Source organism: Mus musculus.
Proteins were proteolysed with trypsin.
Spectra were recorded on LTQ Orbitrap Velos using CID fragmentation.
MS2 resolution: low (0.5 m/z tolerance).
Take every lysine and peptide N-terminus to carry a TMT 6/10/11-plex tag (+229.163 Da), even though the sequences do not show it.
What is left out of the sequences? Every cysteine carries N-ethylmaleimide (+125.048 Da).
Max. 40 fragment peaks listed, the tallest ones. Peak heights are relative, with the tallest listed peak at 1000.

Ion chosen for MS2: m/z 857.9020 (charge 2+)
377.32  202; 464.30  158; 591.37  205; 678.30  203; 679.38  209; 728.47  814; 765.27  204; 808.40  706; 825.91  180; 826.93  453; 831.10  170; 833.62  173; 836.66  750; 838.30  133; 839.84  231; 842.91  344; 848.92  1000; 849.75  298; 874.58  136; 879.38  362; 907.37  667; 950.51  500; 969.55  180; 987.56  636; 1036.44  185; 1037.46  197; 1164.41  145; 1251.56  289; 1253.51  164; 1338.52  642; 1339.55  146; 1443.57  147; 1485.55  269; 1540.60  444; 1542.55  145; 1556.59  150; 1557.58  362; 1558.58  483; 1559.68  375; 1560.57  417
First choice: FSSQEAASSFGDD[Dehydrated]R, 0.80; or FSSQEAASSFGD[Dehydrated]DR, 0.05; or anything else, 0.15
Species: Mus musculus
Fragment matches for the first candidate: 591.37 (y5) | 678.30 (y6) | 765.27 (y7) | 836.66 (y8) | 907.37 (y9) | 1036.44 (y10) | 1164.41 (y11) | 1251.56 (y12) | 1338.52 (y13) | 377.32 (b1) | 464.30 (b2) | 679.38 (b4) | 808.40 (b5) | 879.38 (b6) | 950.51 (b7) | 1037.46 (b8) | 1443.57 (b12) | 1540.60 (b13) | 1253.51 (b10-H2O) | 848.92 (precursor-H2O++) | 1339.55 (y13 iso1)